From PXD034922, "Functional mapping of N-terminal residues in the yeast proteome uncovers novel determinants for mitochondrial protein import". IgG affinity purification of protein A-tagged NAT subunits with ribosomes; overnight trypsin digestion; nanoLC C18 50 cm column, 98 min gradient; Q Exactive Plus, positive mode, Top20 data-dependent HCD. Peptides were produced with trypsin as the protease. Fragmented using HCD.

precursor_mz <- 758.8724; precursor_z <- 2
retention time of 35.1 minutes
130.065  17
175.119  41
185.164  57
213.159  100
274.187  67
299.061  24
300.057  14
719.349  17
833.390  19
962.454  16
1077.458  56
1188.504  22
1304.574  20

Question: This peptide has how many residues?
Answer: Number of residues: 13.

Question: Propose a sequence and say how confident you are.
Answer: VLVQDENGLNEMR
Chance of being right: 99%

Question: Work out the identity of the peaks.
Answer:
y1 175.119
y6 719.349
y7 833.390
y9 1077.458
y11 1304.574
b2 213.159
a2 185.164

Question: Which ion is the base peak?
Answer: The signal at m/z 213.159 corresponds to b2, namely the first 2 residues (VL), charge 1+.

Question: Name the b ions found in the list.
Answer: b2.

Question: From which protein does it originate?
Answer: Serine/threonine-protein kinase AKL1 (AKL1, P38080), residues 80 to 92.